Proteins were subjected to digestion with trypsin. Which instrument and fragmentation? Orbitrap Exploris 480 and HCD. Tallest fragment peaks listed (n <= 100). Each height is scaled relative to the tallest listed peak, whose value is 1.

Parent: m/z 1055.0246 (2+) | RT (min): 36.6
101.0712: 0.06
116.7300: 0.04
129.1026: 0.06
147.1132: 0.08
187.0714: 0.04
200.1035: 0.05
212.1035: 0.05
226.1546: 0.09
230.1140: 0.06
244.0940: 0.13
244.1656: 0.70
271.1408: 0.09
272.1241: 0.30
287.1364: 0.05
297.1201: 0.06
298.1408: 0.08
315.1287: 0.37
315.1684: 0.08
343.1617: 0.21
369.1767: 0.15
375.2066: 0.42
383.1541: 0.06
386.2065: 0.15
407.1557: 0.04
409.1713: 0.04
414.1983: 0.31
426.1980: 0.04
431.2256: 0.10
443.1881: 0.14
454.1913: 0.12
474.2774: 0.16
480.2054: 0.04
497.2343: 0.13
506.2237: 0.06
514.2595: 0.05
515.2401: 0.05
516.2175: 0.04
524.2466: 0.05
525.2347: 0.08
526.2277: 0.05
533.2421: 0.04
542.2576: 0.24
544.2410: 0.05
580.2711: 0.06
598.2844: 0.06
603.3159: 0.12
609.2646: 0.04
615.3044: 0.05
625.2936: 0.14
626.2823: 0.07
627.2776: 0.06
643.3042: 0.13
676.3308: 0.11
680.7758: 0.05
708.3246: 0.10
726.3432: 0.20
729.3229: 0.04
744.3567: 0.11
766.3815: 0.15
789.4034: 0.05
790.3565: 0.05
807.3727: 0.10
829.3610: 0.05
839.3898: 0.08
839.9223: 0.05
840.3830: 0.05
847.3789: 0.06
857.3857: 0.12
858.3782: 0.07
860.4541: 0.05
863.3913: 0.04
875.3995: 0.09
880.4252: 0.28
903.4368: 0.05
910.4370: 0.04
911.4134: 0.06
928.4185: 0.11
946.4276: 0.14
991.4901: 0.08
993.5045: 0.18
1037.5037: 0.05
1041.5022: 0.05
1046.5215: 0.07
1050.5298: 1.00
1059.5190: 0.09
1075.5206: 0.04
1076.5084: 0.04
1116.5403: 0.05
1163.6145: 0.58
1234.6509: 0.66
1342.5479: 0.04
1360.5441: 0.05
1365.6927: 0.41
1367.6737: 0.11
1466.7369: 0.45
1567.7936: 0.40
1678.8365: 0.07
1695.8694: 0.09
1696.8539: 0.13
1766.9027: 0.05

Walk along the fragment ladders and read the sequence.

Since the precursor at m/z 1055.0246 has charge 2+, its neutral mass is 2108.035 Da.

We read the y series from the C-terminus, starting from water plus a proton (19.018):
y1 147.1132: +128.0954 = K
y2 244.1656: +97.0524 = P
y3 375.2066: +131.0410 = M
y4 474.2774: +99.0708 = V
y5 603.3159: +129.0385 = E
y6 766.3815: +163.0656 = Y
y7 880.4252: +114.0437 = N
y8 993.5045: +113.0793 = L/I
y9 1050.5298: +57.0253 = G
y10 1163.6145: +113.0847 = L/I
y11 1234.6509: +71.0364 = A
y12 1365.6927: +131.0418 = M
y13 1466.7369: +101.0442 = T
y14 1567.7936: +101.0567 = T
y16 1766.9027: +199.1091 = perhaps A + Q (order unknown)
Subtracting the last y ion from MH+: 342.14 = a stretch that the mass alone does not identify

b series, reading in from the N-terminus, initial value a proton (1.007):
b? 272.1241: +271.1168 = perhaps D + R (order unknown)
b? 343.1617: +71.0376 = A
b? 414.1983: +71.0366 = A
b? 542.2576: +128.0593 = Q
b? 643.3042: +101.0466 = T
b? 744.3567: +101.0525 = T
b? 875.3995: +131.0428 = M
b? 946.4276: +71.0281 = A
b? 1059.5190: +113.0914 = L/I
b? 1116.5403: +57.0213 = G

These steps get as far as [gap 271.1168]AAQTTMALGLNYEVMPK, leaving the gaps open. L = Leu or Ile.

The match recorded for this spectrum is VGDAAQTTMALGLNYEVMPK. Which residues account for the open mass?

Gap 271.1168 -> VGD (271.117)
Calculated mass 2108.028 Da; observed 2108.035 Da.

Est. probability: 0.99
Assigned peaks: 147.1132 y_1, 244.1656 y_2, 375.2066 y_3, 474.2774 y_4, 603.3159 y_5, 766.3815 y_6, 880.4252 y_7, 993.5045 y_8, 1050.5298 y_9, 1163.6145 y_10, 1234.6509 y_11, 1365.6927 y_12, 1466.7369 y_13, 1567.7936 y_14, 1766.9027 y_16, 272.1241 b_3, 343.1617 b_4, 414.1983 b_5, 542.2576 b_6, 643.3042 b_7, 744.3567 b_8, 875.3995 b_9, 946.4276 b_10, 1059.5190 b_11, 1116.5403 b_12, 226.1546 y_2-H2O, 863.3913 y_7-NH3, 1678.8365 y_15-NH3, 839.9223 y_15-NH3++, 524.2466 b_6-H2O, 525.2347 b_6-NH3, 625.2936 b_7-H2O, 626.2823 b_7-NH3, 726.3432 b_8-H2O, 857.3857 b_9-H2O, 928.4185 b_10-H2O, 1041.5022 b_11-H2O, 129.1026 a_2, 315.1684 a_4, 386.2065 a_5, 514.2595 a_6, 1046.5215 p-NH3++, 187.0714 internal-DA, 200.1035 internal-AQ, 212.1035 internal-QT-H2O, 230.1140 internal-QT, 244.0940 internal-GDA, 271.1408 internal-AAQ, 315.1287 internal-GDAA, 407.1557 internal-NYE, 506.2237 internal-NYEV, 101.0712 Q immonium